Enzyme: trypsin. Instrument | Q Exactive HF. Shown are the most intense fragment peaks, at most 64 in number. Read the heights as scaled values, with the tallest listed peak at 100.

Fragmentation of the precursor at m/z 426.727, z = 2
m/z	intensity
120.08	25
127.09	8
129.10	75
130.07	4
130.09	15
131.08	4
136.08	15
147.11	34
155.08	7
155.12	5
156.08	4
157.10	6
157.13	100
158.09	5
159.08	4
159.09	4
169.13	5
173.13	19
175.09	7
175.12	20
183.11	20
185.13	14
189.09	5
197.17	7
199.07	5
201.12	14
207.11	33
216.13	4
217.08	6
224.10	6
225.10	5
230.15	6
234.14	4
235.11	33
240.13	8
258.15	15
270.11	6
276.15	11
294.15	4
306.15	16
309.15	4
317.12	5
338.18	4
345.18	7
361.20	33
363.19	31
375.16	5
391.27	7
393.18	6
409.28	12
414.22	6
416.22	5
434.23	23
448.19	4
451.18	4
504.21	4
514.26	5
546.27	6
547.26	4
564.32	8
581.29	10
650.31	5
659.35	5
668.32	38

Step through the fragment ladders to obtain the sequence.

From precursor m/z 426.727 and charge 2+, the neutral mass comes to 851.439 Da.

y series read C-terminus first; origin at water plus a proton (19.018):
y1 147.11: +128.09 = K
y2 276.15: +129.04 = E
y3 363.19: +87.04 = S
y4 434.23: +71.04 = A
y5 581.29: +147.06 = F
y6 668.32: +87.03 = S
From the last y ion up to MH+: 184.13 = possibly A + L/I (order not shown)

What the steps support is [gap 184.13]SFASEK; they leave the rest open.

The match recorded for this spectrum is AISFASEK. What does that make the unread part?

AI weighs 184.121, for the gap of 184.13.
Peptide mass: 851.439 Da (calculated).

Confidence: very high, 99%
Peak identities:
157.13 a2
129.10 y1-18
668.32 y6
147.11 y1
207.11 SF-28 internal
235.11 SF internal
363.19 y3
120.08 immonium F
434.23 y4
183.11 IS-18 internal
173.13 IS-28 internal
306.15 SFA internal
258.15 y2-18
130.09 y1-17
185.13 b2
201.12 IS internal
276.15 y2
581.29 y5
345.18 y3-18
393.18 SFAS internal
217.08 SE internal
416.22 y4-18
650.31 y6-18
189.09 SE-28 internal
199.07 SE-18 internal
131.08 AS-28 internal
159.08 AS internal